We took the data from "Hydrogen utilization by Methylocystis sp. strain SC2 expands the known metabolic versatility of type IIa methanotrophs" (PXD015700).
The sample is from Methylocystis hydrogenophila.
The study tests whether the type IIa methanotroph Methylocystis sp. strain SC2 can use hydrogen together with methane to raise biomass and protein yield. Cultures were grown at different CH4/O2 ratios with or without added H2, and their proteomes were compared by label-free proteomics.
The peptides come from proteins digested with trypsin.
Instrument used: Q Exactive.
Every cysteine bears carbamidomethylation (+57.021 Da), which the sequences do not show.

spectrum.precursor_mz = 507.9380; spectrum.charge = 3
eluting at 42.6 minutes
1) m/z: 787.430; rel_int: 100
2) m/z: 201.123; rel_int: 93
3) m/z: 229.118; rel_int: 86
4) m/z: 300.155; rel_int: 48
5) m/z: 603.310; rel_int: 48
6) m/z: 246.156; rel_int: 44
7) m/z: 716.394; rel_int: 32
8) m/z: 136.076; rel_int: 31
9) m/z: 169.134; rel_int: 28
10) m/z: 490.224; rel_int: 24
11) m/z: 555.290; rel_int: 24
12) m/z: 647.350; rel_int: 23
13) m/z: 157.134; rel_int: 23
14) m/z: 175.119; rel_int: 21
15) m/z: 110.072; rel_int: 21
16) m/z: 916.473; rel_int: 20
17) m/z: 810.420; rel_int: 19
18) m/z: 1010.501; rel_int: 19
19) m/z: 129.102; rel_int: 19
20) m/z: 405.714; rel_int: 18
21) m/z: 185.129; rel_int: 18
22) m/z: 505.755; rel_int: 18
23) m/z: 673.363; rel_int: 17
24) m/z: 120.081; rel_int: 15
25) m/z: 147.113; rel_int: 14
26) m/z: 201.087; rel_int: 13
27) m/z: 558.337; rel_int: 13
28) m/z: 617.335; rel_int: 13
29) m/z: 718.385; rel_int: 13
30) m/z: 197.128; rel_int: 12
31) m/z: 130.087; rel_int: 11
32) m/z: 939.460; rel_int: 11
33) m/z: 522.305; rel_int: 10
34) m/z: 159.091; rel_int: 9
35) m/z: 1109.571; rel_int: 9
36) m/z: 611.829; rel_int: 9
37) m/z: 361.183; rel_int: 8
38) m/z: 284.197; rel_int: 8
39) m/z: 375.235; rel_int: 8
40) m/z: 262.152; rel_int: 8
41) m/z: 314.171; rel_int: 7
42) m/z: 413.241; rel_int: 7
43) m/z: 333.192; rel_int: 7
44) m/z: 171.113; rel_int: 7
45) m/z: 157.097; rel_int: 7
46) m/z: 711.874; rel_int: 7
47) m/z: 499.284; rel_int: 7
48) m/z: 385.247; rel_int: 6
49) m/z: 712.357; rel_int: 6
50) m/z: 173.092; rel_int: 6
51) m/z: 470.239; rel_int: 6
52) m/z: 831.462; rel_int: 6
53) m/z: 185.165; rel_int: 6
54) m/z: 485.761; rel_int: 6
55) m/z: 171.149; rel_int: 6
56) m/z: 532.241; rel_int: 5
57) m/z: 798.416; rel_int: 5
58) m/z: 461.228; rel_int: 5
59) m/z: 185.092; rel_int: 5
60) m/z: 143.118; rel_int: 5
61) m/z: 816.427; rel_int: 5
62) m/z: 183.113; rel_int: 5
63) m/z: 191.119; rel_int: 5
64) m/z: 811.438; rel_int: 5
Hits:
  VEAIVAEHDAQLAR 0.99
Chemical formula: C65H108N20O22
Calculated monoisotopic mass: 1520.7947 Da
Explained intensity: 55%
Measured neutral mass: 1520.792 Da
Annotation: 110.072 -> Imm-H | 143.118 -> int. VA-CO | 157.134 -> int. AI-CO | 171.113 -> int. VA | 173.092 -> int. EA-CO | 175.119 -> y1 | 185.129 -> int. AI | 201.087 -> int. EA | 201.123 -> a2 | 229.118 -> b2 | 246.156 -> y2 | 284.197 -> int. AIV | 300.155 -> b3 | 314.171 -> int. EAI | 385.247 -> a4 | 405.714 -> y7(2+) | 413.241 -> b4 | 461.228 -> y8-H2O(2+) | 470.239 -> y8(2+) | 505.755 -> y9(2+) | 555.290 -> y10(2+) | 558.337 -> y5 | 611.829 -> y11(2+) | 647.350 -> y12(2+) | 673.363 -> y6 | 711.874 -> y13(2+) | 810.420 -> y7 | 939.460 -> y8 | 1010.501 -> y9 | 1109.571 -> y10